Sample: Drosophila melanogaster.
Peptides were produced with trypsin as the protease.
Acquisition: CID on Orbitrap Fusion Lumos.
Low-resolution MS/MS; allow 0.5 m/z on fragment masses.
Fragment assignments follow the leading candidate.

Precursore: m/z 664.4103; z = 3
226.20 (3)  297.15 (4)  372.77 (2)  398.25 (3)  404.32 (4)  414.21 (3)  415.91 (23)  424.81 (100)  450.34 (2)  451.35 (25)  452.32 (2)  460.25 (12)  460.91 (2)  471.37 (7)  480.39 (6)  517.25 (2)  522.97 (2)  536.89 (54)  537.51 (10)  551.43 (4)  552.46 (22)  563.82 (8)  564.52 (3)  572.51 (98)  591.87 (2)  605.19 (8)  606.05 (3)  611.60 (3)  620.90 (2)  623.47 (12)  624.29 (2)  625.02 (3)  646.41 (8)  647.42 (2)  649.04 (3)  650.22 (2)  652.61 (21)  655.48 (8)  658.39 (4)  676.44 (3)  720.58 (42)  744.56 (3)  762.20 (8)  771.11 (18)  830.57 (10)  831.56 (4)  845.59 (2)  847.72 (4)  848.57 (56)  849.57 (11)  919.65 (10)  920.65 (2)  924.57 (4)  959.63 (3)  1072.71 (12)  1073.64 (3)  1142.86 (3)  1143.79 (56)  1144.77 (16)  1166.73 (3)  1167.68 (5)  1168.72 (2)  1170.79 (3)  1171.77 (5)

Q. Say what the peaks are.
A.
451.35,y1
226.20,y1++
552.46,y2
623.47,y3
848.57,y5
424.81,y5++
919.65,y6
460.25,y6++
404.32,b1
744.56,b4
845.59,b5
959.63,b6
480.39,b6++
1072.71,b7
536.89,b7++
1143.79,b8
572.51,b8++
720.58,b11++
771.11,b12++
830.57,y5-H2O
471.37,b6-H2O++
452.32,y1 isotope
624.29,y3 isotope
849.57,y5 isotope
920.65,y6 isotope
1073.64,b7 isotope
1144.77,b8 isotope

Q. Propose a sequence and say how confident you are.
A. [TMTpro]-VIQVTNIAPQATK[TMTpro] (0.99)

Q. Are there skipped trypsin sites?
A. Zero.

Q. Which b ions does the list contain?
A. b1, b4, b5, b6, b7, b8, b11 and b12.

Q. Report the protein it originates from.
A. Splicing factor SRp54 (Srp54, O61646), residues 9 to 21.